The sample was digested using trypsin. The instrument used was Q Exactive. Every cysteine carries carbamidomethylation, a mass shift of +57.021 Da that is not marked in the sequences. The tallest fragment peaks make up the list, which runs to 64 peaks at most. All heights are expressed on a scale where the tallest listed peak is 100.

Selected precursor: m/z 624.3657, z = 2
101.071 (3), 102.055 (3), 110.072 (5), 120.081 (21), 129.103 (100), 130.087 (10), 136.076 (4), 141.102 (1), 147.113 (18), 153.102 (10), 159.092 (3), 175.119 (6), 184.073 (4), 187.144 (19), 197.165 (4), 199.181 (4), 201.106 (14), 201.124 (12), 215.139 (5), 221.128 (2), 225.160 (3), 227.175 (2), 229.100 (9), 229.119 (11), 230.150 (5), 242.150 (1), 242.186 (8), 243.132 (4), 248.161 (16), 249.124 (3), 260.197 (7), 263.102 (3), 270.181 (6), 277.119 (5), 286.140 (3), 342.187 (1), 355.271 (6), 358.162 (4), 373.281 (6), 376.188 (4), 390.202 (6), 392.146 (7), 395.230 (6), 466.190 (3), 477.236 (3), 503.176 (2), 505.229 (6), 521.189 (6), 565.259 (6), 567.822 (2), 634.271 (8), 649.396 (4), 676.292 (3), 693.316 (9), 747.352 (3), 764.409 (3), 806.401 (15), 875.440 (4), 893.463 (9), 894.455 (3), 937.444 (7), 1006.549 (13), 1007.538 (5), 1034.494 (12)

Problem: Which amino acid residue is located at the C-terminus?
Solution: The residue is lysine (K).

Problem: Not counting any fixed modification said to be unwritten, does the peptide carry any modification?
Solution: No, there is none to report.

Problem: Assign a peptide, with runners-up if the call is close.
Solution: LKIEDFELLK
Certainty: firm
Could also be: none in contention

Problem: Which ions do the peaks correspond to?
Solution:
y1 147.113
y2 260.197
y3 373.281
y5 649.396
y7 893.463
y8 1006.549
y9(2+) 567.822
b2 242.186
b3 355.271
y1-18 129.103
y1-17 130.087
b2-17 225.160
internal IED 358.162
internal FEL 390.202
internal EDF 392.146
internal IEDF 505.229
internal EDFE 521.189
imm E 102.055
imm F 120.081

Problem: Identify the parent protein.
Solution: non-specific serine/threonine protein kinase (stk-50, Q7RVX6), residues 290 to 299.

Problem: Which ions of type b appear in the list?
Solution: b2 and b3.